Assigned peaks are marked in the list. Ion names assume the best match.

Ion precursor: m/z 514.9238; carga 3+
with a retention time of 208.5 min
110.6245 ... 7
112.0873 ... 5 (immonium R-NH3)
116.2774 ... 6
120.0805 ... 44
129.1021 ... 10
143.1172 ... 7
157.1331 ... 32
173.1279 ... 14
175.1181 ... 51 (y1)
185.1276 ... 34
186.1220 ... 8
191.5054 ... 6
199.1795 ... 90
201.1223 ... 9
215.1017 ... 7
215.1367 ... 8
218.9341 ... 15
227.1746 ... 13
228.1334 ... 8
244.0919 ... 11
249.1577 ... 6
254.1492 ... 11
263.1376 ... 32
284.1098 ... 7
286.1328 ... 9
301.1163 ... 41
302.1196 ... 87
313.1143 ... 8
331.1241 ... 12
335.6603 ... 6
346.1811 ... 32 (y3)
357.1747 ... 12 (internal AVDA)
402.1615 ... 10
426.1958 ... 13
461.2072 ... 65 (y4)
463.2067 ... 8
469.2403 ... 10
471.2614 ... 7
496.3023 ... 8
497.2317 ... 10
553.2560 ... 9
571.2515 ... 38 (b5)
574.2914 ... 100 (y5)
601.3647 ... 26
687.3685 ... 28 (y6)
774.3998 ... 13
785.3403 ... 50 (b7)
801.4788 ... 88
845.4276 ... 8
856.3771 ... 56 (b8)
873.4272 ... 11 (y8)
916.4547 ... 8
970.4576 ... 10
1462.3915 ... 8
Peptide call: M(+15.99)LQE(-18.01)AVDALIDNGR
Certainty: 80%
Precursor neutral mass: 1541.750 Da

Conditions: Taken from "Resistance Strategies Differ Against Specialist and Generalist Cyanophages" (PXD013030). The sample: organism: Synechococcus; treatment: cyanophage infection. Proteolysis was carried out with trypsin. The fragmentation method was HCD, and the measurements were made on Q Exactive.